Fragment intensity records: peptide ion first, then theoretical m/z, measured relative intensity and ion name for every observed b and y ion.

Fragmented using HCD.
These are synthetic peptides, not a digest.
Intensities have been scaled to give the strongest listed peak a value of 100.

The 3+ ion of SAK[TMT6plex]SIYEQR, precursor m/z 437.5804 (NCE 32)
159.076 | 13 b2 / 175.119 | 13 y1 / 258.671 | 5 b3++ / 298.145 | 1 y4++ / 302.187 | 2 b4++ / 303.178 | 20 y2 / 432.220 | 9 y3 / 516.334 | 27 b3 /
576.832 | 23 y7++ / 595.283 | 100 y4 / 603.366 | 23 b4 / 612.351 | 3 y8++ / 708.367 | 9 y5 / 716.450 | 2 b5 / 795.400 | 15 y6

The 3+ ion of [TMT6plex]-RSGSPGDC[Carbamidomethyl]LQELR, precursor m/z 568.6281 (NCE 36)
175.119 | 89 y1 / 193.639 | 4 b1++ / 237.155 | 2 b2++ / 265.666 | 4 b3++ / 288.203 | 57 y2 / 309.182 | 14 b4++ / 329.698 | 2 y5++ / 357.708 | 2 b5++ /
386.219 | 8 b6++ / 386.271 | 2 b1 / 417.246 | 15 y3 / 443.733 | 100 b7++ / 523.748 | 34 b8++ / 544.264 | 14 y9++ / 545.304 | 38 y4 / 580.290 | 18 b9++ /
617.357 | 8 b4 / 644.319 | 33 b10++ / 658.388 | 28 y5 / 708.841 | 41 b11++ / 765.383 | 16 b12++ / 771.431 | 3 b6 / 818.419 | 46 y6 / 886.458 | 11 b7 /
933.446 | 10 y7 / 990.467 | 19 y8 / 1046.489 | 4 b8 / 1087.520 | 16 y9 / 1159.573 | 5 b9 / 1231.574 | 3 y11 / 1318.606 | 2 y12

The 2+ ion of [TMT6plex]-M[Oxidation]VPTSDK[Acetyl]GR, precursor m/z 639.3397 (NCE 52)
175.119 | 47 y1 / 232.140 | 12 y2 / 377.206 | 16 b1 / 402.246 | 100 y3 / 476.274 | 4 b2 / 517.273 | 10 y4 / 604.305 | 17 y5 / 705.353 | 7 y6 /
802.405 | 18 y7 / 901.474 | 6 y8

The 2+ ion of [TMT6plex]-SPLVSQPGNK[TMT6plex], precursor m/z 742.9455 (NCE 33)
317.202 | 62 b1 / 376.276 | 24 y1 / 490.319 | 5 y2 / 527.339 | 20 b3 / 547.340 | 6 y3 / 584.848 | 14 y9++ / 626.407 | 32 b4 / 644.393 | 100 y4 /
713.440 | 17 b5 / 772.451 | 8 y5 / 841.498 | 30 b6 / 859.484 | 37 y6 / 958.552 | 8 y7 / 1168.689 | 26 y9

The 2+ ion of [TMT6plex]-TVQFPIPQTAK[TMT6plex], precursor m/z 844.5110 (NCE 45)
331.218 | 53 b1 / 376.276 | 66 y1 / 430.286 | 55 b2 / 447.313 | 35 y2 / 548.361 | 28 y3 / 558.345 | 100 b3 / 676.419 | 9 y4 / 705.413 | 49 b4 /
773.472 | 93 y5 / 802.466 | 11 b5 / 886.556 | 5 y6 / 915.550 | 12 b6 / 983.609 | 13 y7 / 1130.677 | 4 y8

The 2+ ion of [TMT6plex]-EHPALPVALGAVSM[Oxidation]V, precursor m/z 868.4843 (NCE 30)
265.122 | 31 y2 / 352.154 | 53 y3 / 359.213 | 8 b1 / 451.222 | 9 y4 / 487.287 | 30 b7++ / 496.272 | 41 b2 / 522.259 | 3 y5 / 522.806 | 70 b8++ /
579.348 | 29 b9++ / 593.324 | 2 b3 / 607.858 | 100 b10++ / 643.377 | 71 b11++ / 664.362 | 20 b4 / 692.365 | 5 y7 / 692.911 | 14 b12++ / 736.427 | 8 b13++ /
763.402 | 3 y8 / 777.446 | 70 b5 / 809.945 | 1 b14++ / 874.498 | 2 b6 / 959.523 | 5 y10 / 973.567 | 11 b7 / 1044.604 | 12 b8 / 1157.688 | 11 b9 /
1214.709 | 5 b10 / 1240.697 | 1 y13 / 1285.747 | 12 b11 / 1384.815 | 10 b12 / 1471.847 | 2 b13

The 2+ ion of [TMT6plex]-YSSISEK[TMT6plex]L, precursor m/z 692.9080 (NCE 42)
393.234 | 85 b1 / 480.266 | 63 b2 / 489.360 | 77 y2 / 567.298 | 100 b3 / 618.402 | 28 y3 / 627.361 | 14 b7++ / 680.382 | 46 b4 / 705.434 | 89 y4 /
767.414 | 39 b5 / 818.518 | 21 y5 / 896.456 | 43 b6 / 905.551 | 22 y6 / 992.583 | 47 y7

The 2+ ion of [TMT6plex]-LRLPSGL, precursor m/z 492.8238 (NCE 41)
132.102 | 61 y1 / 189.123 | 48 y2 / 276.155 | 22 y3 / 343.254 | 43 b1 / 355.250 | 13 b4++ / 373.208 | 100 y4 / 398.766 | 17 b5++ / 427.276 | 26 b6++ /
486.292 | 22 y5 / 499.355 | 26 b2 / 612.439 | 13 b3 / 642.393 | 22 y6

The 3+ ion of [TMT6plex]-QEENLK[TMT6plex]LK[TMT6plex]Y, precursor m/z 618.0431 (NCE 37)
358.229 | 67 b1 / 487.271 | 50 b2 / 505.344 | 33 y4++ / 539.339 | 83 y2 / 561.886 | 17 y5++ / 600.853 | 83 b6++ / 616.314 | 50 b3 / 618.908 | 50 y6++ /
652.423 | 83 y3 / 657.395 | 50 b7++ / 683.429 | 33 y7++ / 730.357 | 67 b4 / 747.950 | 100 y8++ / 843.441 | 50 b5 / 1009.681 | 17 y4

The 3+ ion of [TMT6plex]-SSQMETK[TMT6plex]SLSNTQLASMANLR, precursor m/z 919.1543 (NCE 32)
175.119 | 100 y1 / 288.203 | 15 y2 / 317.202 | 35 b1 / 404.234 | 12 b2 / 532.293 | 38 b3 / 604.324 | 23 y5 / 625.844 | 27 b7++ / 663.333 | 15 b4 /
669.360 | 58 b8++ / 691.356 | 27 y6 / 725.902 | 38 b9++ / 762.393 | 46 y7 / 769.418 | 23 b10++ / 792.376 | 31 b5 / 826.440 | 27 b11++ / 875.477 | 46 y8 /
876.964 | 35 b12++ / 940.993 | 62 b13++ / 982.543 | 23 y16++ / 997.535 | 27 b14++ / 1003.535 | 31 y9 / 1033.054 | 15 b15++ / 1076.570 | 19 b16++ / 1104.583 | 27 y10 /
1176.614 | 12 y19++ / 1177.608 | 15 b18++ / 1218.626 | 27 y11 / 1220.130 | 15 y20++ / 1291.172 | 50 b20++ / 1305.658 | 42 y12 / 1418.742 | 23 y13 / 1505.774 | 27 y14

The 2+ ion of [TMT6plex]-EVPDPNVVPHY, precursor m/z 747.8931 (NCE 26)
319.140 | 11 y2 / 359.213 | 3 b1 / 416.193 | 100 y3 / 458.281 | 15 b2 / 515.261 | 5 y4 / 657.356 | 9 b10++ / 670.361 | 64 b4 / 825.425 | 25 y7 /
881.457 | 11 b6 / 980.525 | 23 b7 / 1037.505 | 2 y9 / 1079.593 | 84 b8

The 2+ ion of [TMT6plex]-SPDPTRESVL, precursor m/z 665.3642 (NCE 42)
132.102 | 1 y1 / 231.170 | 4 y2 / 317.202 | 32 b1 / 318.202 | 2 y3 / 442.245 | 4 b6++ / 506.767 | 2 b7++ / 529.282 | 98 b3 / 550.283 | 4 b8++ /
599.817 | 2 b9++ / 603.346 | 3 y5 / 626.335 | 3 b4 / 727.382 | 5 b5 / 801.446 | 100 y7 / 916.473 | 1 y8 / 1013.526 | 8 y9